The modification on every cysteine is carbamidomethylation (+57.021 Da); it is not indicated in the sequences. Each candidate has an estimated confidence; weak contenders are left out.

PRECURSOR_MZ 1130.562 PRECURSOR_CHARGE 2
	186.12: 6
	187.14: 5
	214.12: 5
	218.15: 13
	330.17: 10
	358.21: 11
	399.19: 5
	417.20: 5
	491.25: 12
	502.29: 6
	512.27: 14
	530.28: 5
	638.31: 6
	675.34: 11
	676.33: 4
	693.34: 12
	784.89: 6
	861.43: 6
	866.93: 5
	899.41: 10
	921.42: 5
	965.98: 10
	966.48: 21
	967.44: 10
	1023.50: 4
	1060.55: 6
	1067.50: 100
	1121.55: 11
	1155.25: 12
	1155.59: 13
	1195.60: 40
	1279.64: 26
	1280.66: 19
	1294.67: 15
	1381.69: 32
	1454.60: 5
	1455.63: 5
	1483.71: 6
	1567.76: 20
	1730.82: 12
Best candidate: TLDSLYWSVKPASSSFGSEAK [99%]
Mods: none; Calculated mass: 2259.1059 Da; Share of listed intensity explained: 73%; Taxon: Homo sapiens
Assigned peaks:
1067.50	y11
1195.60	y12
1381.69	y14
966.48	y18++ M+1
1567.76	y15
1294.67	y13
512.27	b5-H2O
218.15	y2
1730.82	y16
491.25	y5
693.34	b6
1121.55	precursor-H2O++
675.34	b6-H2O
899.41	y9
330.17	b3
965.98	y18++
638.31	y6
861.43	b7-H2O
502.29	a5
399.19	b4-H2O
530.28	b5
417.20	b4
187.14	a2
1023.50	y19++

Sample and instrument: In terms of species, the sample is from Homo sapiens. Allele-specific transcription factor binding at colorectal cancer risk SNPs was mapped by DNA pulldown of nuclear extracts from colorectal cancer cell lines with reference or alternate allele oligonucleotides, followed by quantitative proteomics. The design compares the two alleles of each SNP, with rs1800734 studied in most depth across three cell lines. Fragmentation was carried out by HCD.